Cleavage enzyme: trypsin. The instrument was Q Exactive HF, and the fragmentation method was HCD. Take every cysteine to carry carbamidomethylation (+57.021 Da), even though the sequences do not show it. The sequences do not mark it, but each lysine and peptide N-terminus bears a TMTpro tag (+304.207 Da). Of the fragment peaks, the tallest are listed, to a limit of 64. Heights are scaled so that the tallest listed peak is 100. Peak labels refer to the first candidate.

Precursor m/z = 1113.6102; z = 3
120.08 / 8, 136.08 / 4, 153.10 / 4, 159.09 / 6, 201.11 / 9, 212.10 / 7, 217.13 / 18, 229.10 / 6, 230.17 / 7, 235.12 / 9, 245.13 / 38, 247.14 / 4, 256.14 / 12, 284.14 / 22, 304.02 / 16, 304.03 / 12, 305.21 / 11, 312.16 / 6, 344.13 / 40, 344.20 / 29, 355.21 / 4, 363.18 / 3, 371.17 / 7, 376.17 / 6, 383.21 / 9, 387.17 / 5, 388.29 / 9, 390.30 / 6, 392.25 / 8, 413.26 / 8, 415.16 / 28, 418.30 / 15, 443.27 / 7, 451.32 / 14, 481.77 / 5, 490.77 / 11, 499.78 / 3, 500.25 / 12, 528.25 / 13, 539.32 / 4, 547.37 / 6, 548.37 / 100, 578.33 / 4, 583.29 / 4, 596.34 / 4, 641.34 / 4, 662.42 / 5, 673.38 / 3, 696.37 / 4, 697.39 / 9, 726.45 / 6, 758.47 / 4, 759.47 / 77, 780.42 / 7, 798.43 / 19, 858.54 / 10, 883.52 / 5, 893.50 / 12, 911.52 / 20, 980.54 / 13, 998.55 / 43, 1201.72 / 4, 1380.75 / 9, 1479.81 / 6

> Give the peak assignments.
451.32 y1 +K; 548.37 y2 +P; 662.42 y3 +N; 759.47 y4 +P; 858.54 y5 +V; 1201.72 y8 +PFV; 392.25 b1 +S; 539.32 b2 +F; 596.34 b3 +G; 697.39 b4 +T; 798.43 b5 +T; 911.52 b6 +I; 998.55 b7 +S; 1380.75 b10 +PWV; 1479.81 b11 +V; 578.33 b3-H2O; 780.42 b5-H2O; 893.50 b6-H2O; 980.54 b7-H2O; 883.52 a6; 201.11 int(PM-CO); 212.10 int(PN); 217.13 int(PF-CO); 229.10 int(PM); 245.13 int(PF); 247.14 int(FV); 256.14 int(PW-CO); 284.14 int(PW); 344.13 int(PMD); 344.20 int(PFV); 371.17 int(SPW); 376.17 int(MPF); 383.21 int(PWV); 415.16 int(PMDA); 443.27 int(PFVV); 528.25 int(PMDAL); 120.08 imm. F; 159.09 imm. W; 305.21 cleaved tag

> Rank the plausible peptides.
SFGTTISPWVVPMDALMPFVVPNPK
P(correct): 99%

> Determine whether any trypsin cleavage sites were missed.
Zero.

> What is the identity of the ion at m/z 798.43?
m/z 798.43: b5, the first 5 residues (SFGTT), charge 1+.

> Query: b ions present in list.
b1, b2, b3, b4, b5, b6, b7, b10 and b11.

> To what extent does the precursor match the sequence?
Taking 1113.6107 as the calculated m/z, the error equals -0.5 ppm.